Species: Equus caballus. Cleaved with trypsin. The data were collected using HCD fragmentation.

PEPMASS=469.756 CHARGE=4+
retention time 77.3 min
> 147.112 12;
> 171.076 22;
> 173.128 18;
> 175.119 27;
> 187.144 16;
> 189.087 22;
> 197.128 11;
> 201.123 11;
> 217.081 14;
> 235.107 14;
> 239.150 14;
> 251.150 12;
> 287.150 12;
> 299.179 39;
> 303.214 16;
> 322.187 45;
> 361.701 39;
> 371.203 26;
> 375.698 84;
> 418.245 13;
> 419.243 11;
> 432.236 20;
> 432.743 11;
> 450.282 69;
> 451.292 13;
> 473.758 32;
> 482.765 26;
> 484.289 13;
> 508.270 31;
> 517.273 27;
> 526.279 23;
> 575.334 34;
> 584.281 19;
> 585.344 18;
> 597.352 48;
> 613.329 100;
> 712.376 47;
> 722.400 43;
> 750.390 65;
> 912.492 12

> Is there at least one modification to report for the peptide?
Negative.

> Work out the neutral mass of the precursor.
1874.995 Da = 4 × (m/z − 1.00728).

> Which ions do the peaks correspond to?
147.112 is y(1), 303.214 is y(2), 450.282 is y(3), 597.352 is y(4), 299.179 is y(4)²⁺, 712.376 is y(5), 912.492 is y(7), 371.203 is b(3), 484.289 is b(4), 613.329 is b(5), 750.390 is b(6), 375.698 is b(6)²⁺, 432.236 is b(7)²⁺, 482.765 is b(8)²⁺, 526.279 is b(9)²⁺, 239.150 is b(2)-NH3, 473.758 is b(8)-H2O²⁺, 517.273 is b(9)-H2O²⁺, 171.076 is internal-TS-H2O, 173.128 is internal-SL-CO, 189.087 is internal-TS, 201.123 is internal-SL, 251.150 is internal-HL

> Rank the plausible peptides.
1. VRDIEHLTSLDFFRK 99%